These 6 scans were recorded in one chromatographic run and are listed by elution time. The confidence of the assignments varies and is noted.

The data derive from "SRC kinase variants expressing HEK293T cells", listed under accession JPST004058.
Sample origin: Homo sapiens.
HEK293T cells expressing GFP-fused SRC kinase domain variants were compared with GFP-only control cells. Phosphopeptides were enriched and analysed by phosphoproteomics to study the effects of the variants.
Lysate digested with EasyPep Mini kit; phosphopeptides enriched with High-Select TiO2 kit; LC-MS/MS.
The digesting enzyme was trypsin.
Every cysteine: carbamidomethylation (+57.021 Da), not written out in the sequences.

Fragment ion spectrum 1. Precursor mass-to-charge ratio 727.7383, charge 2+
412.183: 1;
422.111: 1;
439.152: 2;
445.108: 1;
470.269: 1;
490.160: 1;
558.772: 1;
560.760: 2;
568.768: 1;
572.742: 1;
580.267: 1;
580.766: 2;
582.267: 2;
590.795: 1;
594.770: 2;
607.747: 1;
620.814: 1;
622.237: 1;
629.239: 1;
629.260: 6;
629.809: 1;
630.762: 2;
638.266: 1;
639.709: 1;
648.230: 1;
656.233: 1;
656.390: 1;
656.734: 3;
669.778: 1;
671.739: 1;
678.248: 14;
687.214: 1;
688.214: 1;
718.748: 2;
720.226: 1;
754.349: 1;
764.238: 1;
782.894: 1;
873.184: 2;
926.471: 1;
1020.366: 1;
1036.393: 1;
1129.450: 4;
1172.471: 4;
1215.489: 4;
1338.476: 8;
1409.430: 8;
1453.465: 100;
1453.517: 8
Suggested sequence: no reliable match

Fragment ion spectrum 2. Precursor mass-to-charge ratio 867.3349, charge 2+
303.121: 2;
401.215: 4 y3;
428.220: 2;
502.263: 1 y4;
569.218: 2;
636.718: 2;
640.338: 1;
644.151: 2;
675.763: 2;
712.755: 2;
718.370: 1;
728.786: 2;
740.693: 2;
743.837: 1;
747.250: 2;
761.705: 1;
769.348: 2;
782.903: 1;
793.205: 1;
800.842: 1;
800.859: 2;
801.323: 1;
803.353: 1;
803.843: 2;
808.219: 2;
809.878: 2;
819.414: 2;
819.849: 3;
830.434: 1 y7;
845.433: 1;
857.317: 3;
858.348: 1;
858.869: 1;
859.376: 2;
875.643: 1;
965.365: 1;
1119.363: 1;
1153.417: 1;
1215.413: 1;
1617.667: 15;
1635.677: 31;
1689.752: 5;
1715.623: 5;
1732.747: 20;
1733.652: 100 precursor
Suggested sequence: HS(ph)NSSSGS(ph)LTNTPER
Certainty: 0.10
Alternatives: HSNS(ph)SSGS(ph)LTNTPER 0.10; HSNSS(ph)SGS(ph)LTNTPER 0.05; HS(ph)NSSS(ph)GSLTNTPER 0.05; another sequence or form 0.70
These differ only in where the modification sits.

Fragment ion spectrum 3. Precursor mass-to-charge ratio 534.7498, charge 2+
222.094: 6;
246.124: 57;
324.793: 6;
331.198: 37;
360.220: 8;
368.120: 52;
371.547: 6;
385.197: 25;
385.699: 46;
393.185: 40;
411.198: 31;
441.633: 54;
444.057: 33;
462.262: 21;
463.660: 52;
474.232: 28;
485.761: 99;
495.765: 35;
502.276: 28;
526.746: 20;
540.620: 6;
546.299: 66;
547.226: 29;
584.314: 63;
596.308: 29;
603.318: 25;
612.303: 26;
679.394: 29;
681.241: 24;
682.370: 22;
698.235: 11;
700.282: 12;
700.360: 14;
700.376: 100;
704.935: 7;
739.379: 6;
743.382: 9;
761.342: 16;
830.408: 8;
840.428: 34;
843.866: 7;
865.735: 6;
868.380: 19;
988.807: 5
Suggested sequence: unknown

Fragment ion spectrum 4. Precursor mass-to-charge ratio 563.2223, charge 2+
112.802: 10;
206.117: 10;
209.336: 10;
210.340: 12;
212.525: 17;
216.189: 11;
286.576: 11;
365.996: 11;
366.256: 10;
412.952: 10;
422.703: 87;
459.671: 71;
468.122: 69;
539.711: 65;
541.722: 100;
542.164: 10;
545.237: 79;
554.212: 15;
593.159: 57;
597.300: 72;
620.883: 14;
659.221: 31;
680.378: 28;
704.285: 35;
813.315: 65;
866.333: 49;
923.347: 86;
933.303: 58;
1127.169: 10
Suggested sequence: none found

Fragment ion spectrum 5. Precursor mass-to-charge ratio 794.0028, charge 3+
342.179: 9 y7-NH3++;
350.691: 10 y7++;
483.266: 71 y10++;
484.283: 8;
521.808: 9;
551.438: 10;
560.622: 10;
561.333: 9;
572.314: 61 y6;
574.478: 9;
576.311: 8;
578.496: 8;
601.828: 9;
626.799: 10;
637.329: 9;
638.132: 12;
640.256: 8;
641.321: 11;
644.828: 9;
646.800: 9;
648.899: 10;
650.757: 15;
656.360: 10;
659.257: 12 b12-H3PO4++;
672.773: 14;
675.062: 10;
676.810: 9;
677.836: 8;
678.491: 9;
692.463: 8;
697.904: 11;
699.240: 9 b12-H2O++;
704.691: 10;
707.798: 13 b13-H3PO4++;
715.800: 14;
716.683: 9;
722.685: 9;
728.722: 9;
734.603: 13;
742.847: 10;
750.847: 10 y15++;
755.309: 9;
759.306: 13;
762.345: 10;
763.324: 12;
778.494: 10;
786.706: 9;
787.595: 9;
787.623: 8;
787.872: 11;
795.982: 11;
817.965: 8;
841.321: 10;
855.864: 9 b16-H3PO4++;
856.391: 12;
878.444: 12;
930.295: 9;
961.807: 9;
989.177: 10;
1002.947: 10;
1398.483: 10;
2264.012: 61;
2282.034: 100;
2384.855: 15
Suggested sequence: EHYPVSS(ph)PSS(ph)PSPPAQPGGVSR
Certainty: 0.20
Alternatives: EHYPVSS(ph)PSSPS(ph)PPAQPGGVSR 0.10; EHYPVS(ph)SPSS(ph)PSPPAQPGGVSR 0.10; EHYPVSS(ph)PS(ph)SPSPPAQPGGVSR 0.05; another sequence or form 0.55
These differ only in where the modification sits.

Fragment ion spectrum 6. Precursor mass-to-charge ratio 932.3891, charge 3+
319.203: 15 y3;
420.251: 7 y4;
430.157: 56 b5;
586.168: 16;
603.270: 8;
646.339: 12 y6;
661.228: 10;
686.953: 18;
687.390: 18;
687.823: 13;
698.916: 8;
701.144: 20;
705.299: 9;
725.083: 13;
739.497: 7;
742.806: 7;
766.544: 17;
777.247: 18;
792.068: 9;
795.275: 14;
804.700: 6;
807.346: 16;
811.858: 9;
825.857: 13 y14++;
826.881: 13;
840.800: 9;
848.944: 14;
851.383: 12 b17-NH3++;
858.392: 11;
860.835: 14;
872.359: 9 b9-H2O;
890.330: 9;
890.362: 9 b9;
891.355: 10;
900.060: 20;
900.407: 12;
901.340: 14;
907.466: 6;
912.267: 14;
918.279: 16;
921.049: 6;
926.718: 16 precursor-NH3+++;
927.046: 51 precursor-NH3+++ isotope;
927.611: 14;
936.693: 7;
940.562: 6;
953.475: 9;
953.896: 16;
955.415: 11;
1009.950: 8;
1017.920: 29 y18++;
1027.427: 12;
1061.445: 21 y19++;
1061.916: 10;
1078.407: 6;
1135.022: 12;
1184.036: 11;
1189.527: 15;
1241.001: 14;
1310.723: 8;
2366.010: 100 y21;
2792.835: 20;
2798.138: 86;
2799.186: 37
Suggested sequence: GEGDAPFSEPGTTSTQRPS(ph)S(ph)PETATK
Certainty: 0.35
Alternatives: GEGDAPFSEPGTTS(ph)TQRPSS(ph)PETATK 0.20; GEGDAPFSEPGTT(ph)STQRPSS(ph)PETATK 0.10; GEGDAPFSEPGTTST(ph)QRPSS(ph)PETATK 0.10; another sequence or form 0.25
These differ only in where the modification sits.